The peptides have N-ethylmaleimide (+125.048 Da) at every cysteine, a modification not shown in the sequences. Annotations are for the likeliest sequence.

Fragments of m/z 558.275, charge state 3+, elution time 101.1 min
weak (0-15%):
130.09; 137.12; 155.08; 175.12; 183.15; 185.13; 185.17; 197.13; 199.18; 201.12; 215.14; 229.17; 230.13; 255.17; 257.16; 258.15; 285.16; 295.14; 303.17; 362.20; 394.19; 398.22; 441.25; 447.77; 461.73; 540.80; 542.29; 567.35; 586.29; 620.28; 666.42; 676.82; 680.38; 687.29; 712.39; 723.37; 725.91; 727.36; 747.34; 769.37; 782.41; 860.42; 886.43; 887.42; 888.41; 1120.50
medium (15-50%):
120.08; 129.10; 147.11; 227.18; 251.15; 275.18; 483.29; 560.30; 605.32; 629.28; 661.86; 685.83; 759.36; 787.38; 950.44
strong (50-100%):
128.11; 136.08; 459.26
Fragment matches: y1 +K 147.11 | y2 +Q 275.18 | y3 +S 362.20 | y4 +P 459.26 | y4(2+) 230.13 | y5 +T 560.30 | y6 +Y 723.37 | y7 +Y 886.43 | y9 +SM(+15.99) 1120.50 | y10(2+) +H 629.28 | y11(2+) +L 685.83 | y12(2+) +F 759.36 | b2 +(+42.01)-LF 303.17 | b6 787.38 | b6(2+) 394.19 | b7 +Y 950.44 | y1-H2O 129.10 | y1-NH3 130.09 | y2-NH3 258.15 | y4-H2O 441.25 | y5-H2O 542.29 | y10-H2O(2+) 620.28 | y11-H2O(2+) 676.82 | y12-CH4SO(2+) 727.36 | b2-H2O 285.16 | b6-H2O 769.37 | a1 128.11 | internal-LH 251.15 | internal-FLH 398.22 | F immonium 120.08 | Y immonium 136.08
Ranked matches:
#1 (+42.01)-LFLHSM(+15.99)YYTPSQK - medium, 75%

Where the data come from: This sample is of Drosophila melanogaster origin. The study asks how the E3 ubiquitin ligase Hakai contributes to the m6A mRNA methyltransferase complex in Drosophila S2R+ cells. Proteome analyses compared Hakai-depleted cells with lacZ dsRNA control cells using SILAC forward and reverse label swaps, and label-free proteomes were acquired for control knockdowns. Proteolysis was carried out with trypsin. Data were collected with HCD fragmentation on Q Exactive Plus.